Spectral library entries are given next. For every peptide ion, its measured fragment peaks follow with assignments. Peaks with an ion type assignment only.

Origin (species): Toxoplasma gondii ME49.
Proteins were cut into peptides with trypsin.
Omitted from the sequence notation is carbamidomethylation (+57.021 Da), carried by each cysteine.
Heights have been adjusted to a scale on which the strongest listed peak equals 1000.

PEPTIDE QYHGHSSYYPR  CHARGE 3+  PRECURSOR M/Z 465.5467
175.119/273 (y1)
195.088/133 (internal-HG)
255.145/147 (y2-17)
272.172/307 (y2)
303.132/113 (b5-18^2)
303.624/127 (b5-17^2)
338.136/169 (internal-SSY)
390.166/132 (b7-18^2)
412.161/127 (b3-17)
435.235/214 (y3)
459.543/377 (prec-18^3)
459.871/1000 (prec-17^3)
474.720/140 (y8-18^2)
552.255/185 (y9^2)
598.300/360 (y4)
685.332/273 (y5)
772.364/426 (y6)
Posterior probability: 99%